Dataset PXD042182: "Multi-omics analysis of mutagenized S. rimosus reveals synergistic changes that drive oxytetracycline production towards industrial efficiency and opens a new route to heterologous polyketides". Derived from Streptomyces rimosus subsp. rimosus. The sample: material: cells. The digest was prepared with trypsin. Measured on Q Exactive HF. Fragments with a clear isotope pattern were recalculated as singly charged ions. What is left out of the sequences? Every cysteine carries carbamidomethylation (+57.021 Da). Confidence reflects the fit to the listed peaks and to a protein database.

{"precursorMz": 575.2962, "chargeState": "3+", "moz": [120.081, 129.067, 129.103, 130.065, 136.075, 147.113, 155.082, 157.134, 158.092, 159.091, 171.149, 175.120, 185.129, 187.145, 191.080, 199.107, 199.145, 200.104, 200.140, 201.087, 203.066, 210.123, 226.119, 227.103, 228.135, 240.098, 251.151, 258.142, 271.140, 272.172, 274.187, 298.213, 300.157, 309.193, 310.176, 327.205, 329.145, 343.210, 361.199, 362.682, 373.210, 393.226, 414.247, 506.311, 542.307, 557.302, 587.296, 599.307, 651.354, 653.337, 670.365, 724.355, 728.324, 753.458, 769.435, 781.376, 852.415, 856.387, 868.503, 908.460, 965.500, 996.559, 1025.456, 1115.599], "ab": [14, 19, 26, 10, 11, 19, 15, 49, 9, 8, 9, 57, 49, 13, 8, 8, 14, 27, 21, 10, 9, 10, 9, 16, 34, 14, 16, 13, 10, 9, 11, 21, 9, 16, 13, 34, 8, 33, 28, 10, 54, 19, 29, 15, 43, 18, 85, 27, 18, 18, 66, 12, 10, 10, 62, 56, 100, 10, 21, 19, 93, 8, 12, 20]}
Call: GAAAEAEQQVVQQAPAR, 99%
Modifications: none
Chemical formula: C71H118N24O26
Precursor mass error: +1.1 ppm
Cleavages seen: 11 of 16
From protein: Ribonuclease E (rne, A0ABY3Z6B9)
Taxon: Streptomyces rimosus
Precursor neutral mass: 1722.867 Da
Residues the ladder does not order: G1-A2, E5-Q8, P15-A16
Fragment annotation: 129.067 = b2; 158.092 = y1-17; 175.120 = y1; 200.104 = b3; 271.140 = b4; 327.205 = internal-QVV; 329.145 = internal-AEQ; 343.210 = y3; 414.247 = y4; 542.307 = y5; 653.337 = y6-17; 670.365 = y6; 728.324 = b8; 769.435 = y7; 856.387 = b9; 868.503 = y8; 996.559 = y9